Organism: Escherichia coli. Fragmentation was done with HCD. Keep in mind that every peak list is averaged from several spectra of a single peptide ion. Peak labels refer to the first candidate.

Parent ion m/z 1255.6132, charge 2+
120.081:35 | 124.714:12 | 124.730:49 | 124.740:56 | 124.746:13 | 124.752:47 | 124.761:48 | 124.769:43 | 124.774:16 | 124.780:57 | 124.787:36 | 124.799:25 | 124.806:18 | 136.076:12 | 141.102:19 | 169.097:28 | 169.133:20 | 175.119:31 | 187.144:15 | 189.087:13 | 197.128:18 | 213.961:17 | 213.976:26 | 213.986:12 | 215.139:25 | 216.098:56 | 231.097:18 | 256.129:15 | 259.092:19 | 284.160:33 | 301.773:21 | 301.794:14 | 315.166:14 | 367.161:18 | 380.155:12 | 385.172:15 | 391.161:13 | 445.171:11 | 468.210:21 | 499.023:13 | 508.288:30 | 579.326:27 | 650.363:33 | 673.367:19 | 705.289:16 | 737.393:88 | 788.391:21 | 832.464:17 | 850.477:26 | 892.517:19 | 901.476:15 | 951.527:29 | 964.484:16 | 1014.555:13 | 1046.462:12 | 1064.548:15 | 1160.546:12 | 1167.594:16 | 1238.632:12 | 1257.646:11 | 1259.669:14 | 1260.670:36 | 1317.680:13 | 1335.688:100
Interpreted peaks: 136.076 is imm(Y), 175.119 is y1, 216.098 is b2, 256.129 is int PAS, 315.166 is b3, 385.172 is b4-NH3, 508.288 is y4, 579.326 is y5, 650.363 is y6, 737.393 is y7, 832.464 is y8-H2O, 850.477 is y8, 951.527 is y9, 1167.594 is y11, 1238.632 is y12, 1317.680 is y13-H2O, 1335.688 is y13
Proposed peptide: TNVSDGM[+15.9949]LNNIPASETISAAGIYR
Probability correct: 99%
PTMs: oxidation on M7
Formula: C105H172N30O39S
Theoretical neutral mass: 2509.2119 Da
Share of listed intensity explained: 33%
From protein: Sensor histidine kinase HprS (hprS, P76339)
Species: Escherichia coli
Order not shown by the fragments: T1-N2, S4-I11, S14-E15, G21-Y23